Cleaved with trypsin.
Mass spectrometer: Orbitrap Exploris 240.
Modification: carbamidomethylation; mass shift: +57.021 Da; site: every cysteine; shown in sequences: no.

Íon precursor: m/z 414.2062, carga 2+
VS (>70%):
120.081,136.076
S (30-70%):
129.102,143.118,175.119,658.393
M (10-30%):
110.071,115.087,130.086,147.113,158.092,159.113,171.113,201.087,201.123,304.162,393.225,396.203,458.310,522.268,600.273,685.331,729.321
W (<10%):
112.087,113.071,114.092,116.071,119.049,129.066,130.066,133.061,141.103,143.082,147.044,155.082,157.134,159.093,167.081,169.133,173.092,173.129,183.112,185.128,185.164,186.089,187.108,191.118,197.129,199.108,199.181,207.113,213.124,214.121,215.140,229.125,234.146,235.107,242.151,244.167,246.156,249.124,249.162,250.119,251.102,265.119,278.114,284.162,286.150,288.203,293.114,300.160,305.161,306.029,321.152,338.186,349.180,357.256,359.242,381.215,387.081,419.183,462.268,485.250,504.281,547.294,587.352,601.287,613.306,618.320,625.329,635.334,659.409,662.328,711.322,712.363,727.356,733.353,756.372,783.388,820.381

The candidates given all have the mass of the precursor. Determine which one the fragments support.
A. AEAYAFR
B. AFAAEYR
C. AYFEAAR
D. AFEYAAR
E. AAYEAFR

The answer is E.

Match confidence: very strong
Fragment assignments:
ion	m/z
y1	175.119
y3	393.225
y4	522.268
y5	685.331
y6	756.372
b2	143.082
y1-NH3	158.092
y2-NH3	305.161
a2	115.087
imm R-NH3	112.087
imm F	120.081
imm Y	136.076